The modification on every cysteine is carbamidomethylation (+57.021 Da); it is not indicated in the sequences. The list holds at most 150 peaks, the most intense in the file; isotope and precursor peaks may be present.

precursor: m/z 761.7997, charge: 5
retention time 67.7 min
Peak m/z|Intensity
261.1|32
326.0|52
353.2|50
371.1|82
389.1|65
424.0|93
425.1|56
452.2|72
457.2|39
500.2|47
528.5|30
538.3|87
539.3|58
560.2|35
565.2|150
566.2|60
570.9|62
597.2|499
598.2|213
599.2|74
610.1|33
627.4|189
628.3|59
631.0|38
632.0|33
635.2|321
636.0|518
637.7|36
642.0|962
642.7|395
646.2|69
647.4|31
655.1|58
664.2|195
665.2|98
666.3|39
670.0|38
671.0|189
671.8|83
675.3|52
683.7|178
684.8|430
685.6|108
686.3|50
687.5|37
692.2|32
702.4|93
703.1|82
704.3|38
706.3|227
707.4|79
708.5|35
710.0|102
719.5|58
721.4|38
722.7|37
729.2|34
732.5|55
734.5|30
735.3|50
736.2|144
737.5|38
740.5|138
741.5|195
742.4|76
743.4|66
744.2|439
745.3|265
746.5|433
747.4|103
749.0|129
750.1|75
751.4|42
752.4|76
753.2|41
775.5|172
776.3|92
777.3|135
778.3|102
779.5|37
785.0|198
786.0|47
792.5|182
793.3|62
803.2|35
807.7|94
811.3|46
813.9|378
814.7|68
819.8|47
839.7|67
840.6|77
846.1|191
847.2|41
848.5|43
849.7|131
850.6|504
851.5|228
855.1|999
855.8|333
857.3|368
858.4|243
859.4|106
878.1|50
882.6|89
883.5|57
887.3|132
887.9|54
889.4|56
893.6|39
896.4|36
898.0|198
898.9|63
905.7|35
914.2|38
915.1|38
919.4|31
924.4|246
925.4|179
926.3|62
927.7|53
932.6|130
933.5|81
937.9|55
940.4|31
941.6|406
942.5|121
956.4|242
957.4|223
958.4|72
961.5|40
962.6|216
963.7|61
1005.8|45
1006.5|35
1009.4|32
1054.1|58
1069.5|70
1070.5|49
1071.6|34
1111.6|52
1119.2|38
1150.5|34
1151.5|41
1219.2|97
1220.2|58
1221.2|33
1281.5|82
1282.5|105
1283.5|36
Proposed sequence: LFQPSRPSLNLLDSPESPQDSQVPSVHVEVHLPR (high)
Modified residues: none; Molecular formula: C168H266N48O53; Precursor error: +0.7 ppm; Bond coverage: 10 of 33; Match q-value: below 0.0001; Precursor neutral mass: 3803.962 Da; Residues the ladder does not order: L1-F2, Q3-L11, P15-E16, P18-D20, V23-R34
Peak annotations:
b2 261.1
b11²⁺ 627.4
y17³⁺ 642.0
y12²⁺ 684.8
b13²⁺ 741.5
y20³⁺ 746.5
y13²⁺ 749.0
y21³⁺ 775.5
b14²⁺ 785.0
y14²⁺ 792.5
y22³⁺ 813.9
b16²⁺ 898.0
b17-H2O²⁺ 932.6
b17²⁺ 941.6
y17²⁺ 962.6
b22²⁺ 1219.2

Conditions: Digestion was done with trypsin. Fragmentation = CID. Fragments were measured at unit resolution, so match them within 0.5 m/z.